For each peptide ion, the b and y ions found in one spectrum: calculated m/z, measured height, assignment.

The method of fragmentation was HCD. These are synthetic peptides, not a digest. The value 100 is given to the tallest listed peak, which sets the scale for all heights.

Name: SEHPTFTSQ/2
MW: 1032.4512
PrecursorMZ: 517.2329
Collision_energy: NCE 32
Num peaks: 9
147.076 100 y1
217.082 23 b2
234.108 43 y2
335.156 4 y3
354.141 45 b3
552.241 10 b5
699.310 12 b6
800.357 10 b7
887.389 7 b8

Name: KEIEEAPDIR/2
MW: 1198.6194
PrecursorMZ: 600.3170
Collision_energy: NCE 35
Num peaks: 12
175.119 12 y1
258.145 6 b2
288.203 100 y2
371.229 6 b3
500.283 9 y4
571.320 16 y5
629.314 2 b5
700.362 16 y6
829.405 18 y7
912.431 6 b8
942.489 24 y8
1071.532 15 y9

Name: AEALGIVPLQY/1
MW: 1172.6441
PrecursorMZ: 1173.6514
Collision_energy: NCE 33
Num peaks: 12
182.081 1 y1
201.087 10 b2
272.124 29 b3
310.140 50 y2
385.208 9 b4
423.224 9 y3
442.230 49 b5
520.277 100 y4
555.314 38 b6
619.345 21 y5
654.382 7 b7
751.435 2 b8

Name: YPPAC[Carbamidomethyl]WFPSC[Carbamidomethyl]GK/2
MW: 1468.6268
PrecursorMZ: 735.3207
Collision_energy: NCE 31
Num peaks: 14
147.113 5 y1
204.134 4 y2
261.123 18 b2
364.165 6 y3
451.197 3 y4
548.250 49 y5
605.263 13 y10²⁺
653.789 100 y11²⁺
695.318 19 y6
881.397 10 y7
922.392 6 b7
1041.428 8 y8
1112.465 7 y9
1209.518 52 y10

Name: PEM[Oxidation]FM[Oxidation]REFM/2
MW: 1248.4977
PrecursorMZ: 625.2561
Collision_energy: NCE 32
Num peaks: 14
150.058 23 y1
227.103 100 b2
297.127 16 y2
374.138 42 b3
412.675 8 b6²⁺
477.196 34 b7²⁺
521.206 6 b4
550.731 19 b8²⁺
582.270 23 y4
729.306 19 y5
876.374 41 y6
953.386 6 b7
1023.410 44 y7
1152.452 36 y8

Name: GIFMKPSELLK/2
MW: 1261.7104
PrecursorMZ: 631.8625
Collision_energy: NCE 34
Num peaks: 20
147.113 29 y1
171.113 18 b2
260.197 16 y2
318.181 53 b3
373.281 8 y3
407.755 8 y7²⁺
449.222 4 b4
473.276 3 y8²⁺
502.324 4 y4
546.810 24 y9²⁺
577.317 2 b5
589.356 5 y5
603.352 1 y10²⁺
686.408 100 y6
814.503 36 y7
890.444 11 b8
945.544 24 y8
1003.528 10 b9
1092.612 21 y9
1116.612 3 b10

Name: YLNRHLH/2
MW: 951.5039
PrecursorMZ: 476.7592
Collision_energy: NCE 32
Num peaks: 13
156.077 100 y1
269.161 11 y2
277.155 3 b2
338.686 4 y5²⁺
342.682 4 b5²⁺
395.228 14 y6²⁺
406.220 3 y3
547.299 19 b4
562.321 3 y4
676.364 31 y5
684.358 31 b5
789.448 13 y6
797.442 38 b6

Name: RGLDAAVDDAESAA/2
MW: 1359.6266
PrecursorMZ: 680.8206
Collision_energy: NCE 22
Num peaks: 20
161.092 29 y2
248.124 41 y3
342.195 5 b7²⁺
377.167 10 y4
442.241 5 b4
448.204 2 y5
457.222 29 b9²⁺
492.741 71 b10²⁺
513.278 7 b5
557.262 100 b11²⁺
584.315 20 b6
600.778 88 b12²⁺
636.297 22 b13²⁺
678.258 7 y7
683.383 54 b7
798.410 15 b8
913.437 24 b9
984.474 39 b10
1113.517 61 b11
1200.549 22 b12

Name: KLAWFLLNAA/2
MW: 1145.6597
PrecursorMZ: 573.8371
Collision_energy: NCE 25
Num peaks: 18
161.092 64 y2
242.186 6 b2
275.135 38 y3
313.223 19 b3
380.231 11 b6²⁺
388.219 15 y4
436.773 21 b7²⁺
493.795 47 b8²⁺
499.303 43 b4
501.303 10 y5
529.313 86 b9²⁺
646.371 39 b5
648.372 12 y6
759.455 93 b6
834.451 5 y7
872.539 97 b7
986.582 100 b8
1057.619 11 b9

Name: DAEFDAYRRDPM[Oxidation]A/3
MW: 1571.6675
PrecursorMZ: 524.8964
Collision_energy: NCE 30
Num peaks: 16
187.071 31 b2
237.090 3 y2
316.114 6 b3
334.143 28 y3
462.721 9 y7²⁺
498.240 18 y8²⁺
555.753 20 y9²⁺
562.760 6 b9²⁺
605.271 4 y5
620.273 66 b10²⁺
629.288 72 y10²⁺
668.799 20 b11²⁺
693.809 100 y11²⁺
729.328 6 y12²⁺
742.317 8 b12²⁺
924.436 3 y7

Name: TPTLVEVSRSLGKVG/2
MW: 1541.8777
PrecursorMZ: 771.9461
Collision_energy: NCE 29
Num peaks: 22
175.108 10 y2
199.108 18 b2
300.155 17 b3
303.203 7 y3
360.224 12 y4
413.239 36 b4
512.308 23 b5
641.350 13 b6
672.896 18 y13²⁺
684.896 88 b13²⁺
716.441 8 y7
721.422 27 y14²⁺
734.430 100 b14²⁺
740.419 12 b7
803.473 17 y8
902.542 25 y9
1031.584 46 y10
1130.653 42 y11
1183.668 18 b11
1240.690 10 b12
1243.737 13 y12
1344.785 11 y13

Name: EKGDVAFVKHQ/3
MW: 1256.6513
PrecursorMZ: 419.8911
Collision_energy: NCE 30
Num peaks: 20
147.076 55 y1
256.153 9 y4²⁺
258.145 5 b2
284.135 100 y2
315.166 4 b3
329.687 32 y5²⁺
365.206 15 y6²⁺
412.230 42 y3
414.740 12 y7²⁺
430.193 10 b4
472.253 4 y8²⁺
500.764 23 y9²⁺
511.299 44 y4
529.262 12 b5
556.298 7 b10²⁺
564.812 4 y10²⁺
600.299 9 b6
658.367 62 y5
729.404 21 y6
747.367 3 b7

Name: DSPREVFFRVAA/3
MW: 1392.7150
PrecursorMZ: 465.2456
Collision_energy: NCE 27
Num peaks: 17
161.092 1 y2
203.066 11 b2
293.135 1 b5²⁺
342.669 2 b6²⁺
355.703 5 y6²⁺
416.262 4 y4
547.809 2 y9²⁺
563.330 24 y5
567.788 2 b9²⁺
585.263 7 b5
596.335 100 y10²⁺
617.322 2 b10²⁺
639.851 3 y11²⁺
652.841 6 b11²⁺
684.331 9 b6
710.398 18 y6
831.400 1 b7